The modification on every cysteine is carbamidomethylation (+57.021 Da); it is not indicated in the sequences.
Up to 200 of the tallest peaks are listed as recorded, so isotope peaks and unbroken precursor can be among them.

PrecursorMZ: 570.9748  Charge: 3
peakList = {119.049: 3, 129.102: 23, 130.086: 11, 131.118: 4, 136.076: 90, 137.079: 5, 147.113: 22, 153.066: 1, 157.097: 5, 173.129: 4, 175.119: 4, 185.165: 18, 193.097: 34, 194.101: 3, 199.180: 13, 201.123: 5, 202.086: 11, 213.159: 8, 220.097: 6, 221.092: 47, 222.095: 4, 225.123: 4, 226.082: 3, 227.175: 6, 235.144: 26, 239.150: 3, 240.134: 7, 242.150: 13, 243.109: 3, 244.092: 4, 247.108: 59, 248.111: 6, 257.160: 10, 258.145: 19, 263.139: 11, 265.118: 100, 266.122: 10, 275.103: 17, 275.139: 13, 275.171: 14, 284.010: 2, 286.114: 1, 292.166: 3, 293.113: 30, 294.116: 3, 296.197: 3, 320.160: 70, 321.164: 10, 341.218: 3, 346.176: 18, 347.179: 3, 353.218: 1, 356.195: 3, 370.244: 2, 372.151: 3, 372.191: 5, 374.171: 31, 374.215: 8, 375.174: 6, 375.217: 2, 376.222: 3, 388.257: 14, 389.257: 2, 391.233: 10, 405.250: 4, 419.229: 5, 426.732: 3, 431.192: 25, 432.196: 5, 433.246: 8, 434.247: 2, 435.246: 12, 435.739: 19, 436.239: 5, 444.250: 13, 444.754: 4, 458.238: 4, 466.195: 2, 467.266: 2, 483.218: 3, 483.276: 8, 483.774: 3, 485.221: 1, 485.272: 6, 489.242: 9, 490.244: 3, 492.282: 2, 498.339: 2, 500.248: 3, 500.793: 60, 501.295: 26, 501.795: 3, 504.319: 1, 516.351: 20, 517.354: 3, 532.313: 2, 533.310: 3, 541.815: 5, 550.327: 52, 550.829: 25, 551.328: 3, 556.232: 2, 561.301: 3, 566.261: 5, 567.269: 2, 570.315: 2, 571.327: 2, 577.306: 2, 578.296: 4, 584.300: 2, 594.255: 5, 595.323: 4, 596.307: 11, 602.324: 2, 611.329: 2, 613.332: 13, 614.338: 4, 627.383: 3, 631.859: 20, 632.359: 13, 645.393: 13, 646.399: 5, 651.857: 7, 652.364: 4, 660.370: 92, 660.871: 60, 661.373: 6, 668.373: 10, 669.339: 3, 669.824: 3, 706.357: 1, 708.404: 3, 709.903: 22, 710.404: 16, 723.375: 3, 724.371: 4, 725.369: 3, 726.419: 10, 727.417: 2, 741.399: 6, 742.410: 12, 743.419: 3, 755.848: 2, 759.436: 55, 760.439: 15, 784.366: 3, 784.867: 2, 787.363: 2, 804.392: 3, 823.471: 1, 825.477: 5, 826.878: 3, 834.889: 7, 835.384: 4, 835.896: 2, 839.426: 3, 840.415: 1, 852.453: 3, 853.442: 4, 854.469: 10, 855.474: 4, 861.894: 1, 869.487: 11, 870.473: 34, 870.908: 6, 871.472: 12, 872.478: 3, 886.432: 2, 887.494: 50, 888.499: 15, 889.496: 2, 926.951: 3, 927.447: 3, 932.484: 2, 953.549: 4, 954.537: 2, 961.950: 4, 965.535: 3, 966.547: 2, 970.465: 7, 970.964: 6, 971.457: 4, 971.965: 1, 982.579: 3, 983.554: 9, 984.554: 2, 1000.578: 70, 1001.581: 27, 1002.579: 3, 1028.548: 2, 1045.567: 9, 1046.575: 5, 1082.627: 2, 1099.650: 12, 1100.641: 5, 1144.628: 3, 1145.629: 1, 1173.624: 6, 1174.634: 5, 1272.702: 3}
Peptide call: EYVGYVLQNEKIQK
Chance of being right: 0.99
Close rivals: none
Calculated mass: 1709.8988 Da; Mass error: +2.2 ppm; Share of listed intensity explained: 75%; Cleavages seen: 12 of 13; Protein match: Beta-1,3-galactosyl-O-glycosyl-glycoprotein beta-1,6-N-acetylglucosaminyltransferase (GCNT1, Q02742); Observed mass: 1709.903 Da; Residues the ladder does not order: E1-Y2
Marked peaks:
129.102  y(1)-18
130.086  y(1)-17
136.076  imm(Y)
137.079  imm(Y) 13C
147.113  y(1)
157.097  internal VG
185.165  internal VL-28
193.097  internal GY-28
194.101  internal GY-28 13C
213.159  internal VL
221.092  internal GY
222.095  internal GY 13C
226.082  internal NE-18
235.144  internal YV-28
242.150  internal LQ
243.109  internal QN
244.092  internal NE
257.160  y(2)-18
258.145  y(2)-17
263.139  internal YV
265.118  a(2)
266.122  a(2) 13C
275.103  b(2)-18
275.171  y(2)
293.113  b(2)
294.116  b(2) 13C
320.160  internal YVG
321.164  internal YVG 13C
341.218  internal VLQ
356.195  internal LQN
370.244  y(3)-18
372.151  internal QNE
374.171  b(3)-18
375.174  b(3)-18 13C
376.222  internal YVL
388.257  y(3)
389.257  y(3) 13C
419.229  internal VGYV
431.192  b(4)-18
432.196  b(4)-18 13C
433.246  internal GYVL
434.247  internal GYVL 13C
435.246  y(7)-18^2
435.739  y(7)-17^2
436.239  y(7)-17^2 13C
444.250  y(7)^2
444.754  y(7)^2 13C
485.272  internal NEKI
492.282  y(8)-17^2
498.339  y(4)-18
500.248  internal QNEK
500.793  y(8)^2
501.295  y(8)^2 13C
501.795  y(8)^2 13C2
516.351  y(4)
517.354  y(4) 13C
541.815  y(9)-17^2
550.327  y(9)^2
550.829  y(9)^2 13C
551.328  y(9)^2 13C2
594.255  b(5)-18
627.383  y(5)-18
631.859  y(10)^2
632.359  y(10)^2 13C
645.393  y(5)
646.399  y(5) 13C
651.857  y(11)-17^2
652.364  y(11)-17^2 13C
660.370  y(11)^2
660.871  y(11)^2 13C
661.373  y(11)^2 13C2
709.903  y(12)^2
710.404  y(12)^2 13C
742.410  y(6)-17
743.419  y(6)-17 13C
759.436  y(6)
760.439  y(6) 13C
869.487  y(7)-18
870.473  y(7)-17
871.472  y(7)-17 13C
872.478  y(7)-17 13C2
887.494  y(7)
888.499  y(7) 13C
889.496  y(7) 13C2
983.554  y(8)-17
984.554  y(8)-17 13C
1000.578  y(8)
1001.581  y(8) 13C
1002.579  y(8) 13C2
1082.627  y(9)-17
1099.650  y(9)

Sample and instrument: The analysed material came from Homo sapiens. Peptides were generated by digestion with trypsin. Fragmentation was carried out by HCD.